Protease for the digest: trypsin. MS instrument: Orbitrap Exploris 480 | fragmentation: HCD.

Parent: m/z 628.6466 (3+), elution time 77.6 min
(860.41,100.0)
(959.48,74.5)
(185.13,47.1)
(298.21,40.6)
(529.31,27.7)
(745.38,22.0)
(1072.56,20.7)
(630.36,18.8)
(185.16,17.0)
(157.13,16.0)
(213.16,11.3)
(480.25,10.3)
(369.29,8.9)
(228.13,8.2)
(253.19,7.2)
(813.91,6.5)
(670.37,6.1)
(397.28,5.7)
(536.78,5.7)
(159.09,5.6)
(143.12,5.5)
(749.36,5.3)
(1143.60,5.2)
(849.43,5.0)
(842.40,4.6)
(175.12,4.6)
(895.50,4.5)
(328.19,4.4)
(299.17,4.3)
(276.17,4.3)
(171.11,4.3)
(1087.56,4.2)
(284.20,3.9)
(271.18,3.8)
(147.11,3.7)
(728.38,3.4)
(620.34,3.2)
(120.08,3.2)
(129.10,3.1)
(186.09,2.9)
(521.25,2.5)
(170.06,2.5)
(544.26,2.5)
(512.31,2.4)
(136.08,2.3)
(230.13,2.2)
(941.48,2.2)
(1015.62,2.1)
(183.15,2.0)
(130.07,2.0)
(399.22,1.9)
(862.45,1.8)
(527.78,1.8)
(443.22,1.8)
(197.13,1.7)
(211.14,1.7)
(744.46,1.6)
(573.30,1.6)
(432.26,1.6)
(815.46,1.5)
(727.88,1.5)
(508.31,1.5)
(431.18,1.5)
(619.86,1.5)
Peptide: WAGDDPTREGLLETPAR
How sure: 90%
Could also be: nothing close
Elemental formula: C81H126N24O28
Calculated monoisotopic mass: 1882.9173 Da
Matched intensity: 6%
Backbone bonds with an ion: 6 of 16
Matched peaks: 175.12 y1 | 573.30 y5 | 670.37 y12++ | 727.88 y13++ | 813.91 y15++ | 849.43 y16++ | 230.13 a2 | 159.09 W immonium
Likely also present: LALVDDTPGVTR, 2+, precursor 628.85. Ions: 185.13 b2 | 276.17 y2 | 298.21 b3 | 397.28 b4 | 432.26 y4 | 512.31 b5 | 529.31 y5 | 630.36 y6 | 728.38 b7 | 745.38 y7 | 860.41 y8 | 959.48 y9 | 1072.56 y10 | 1143.60 y11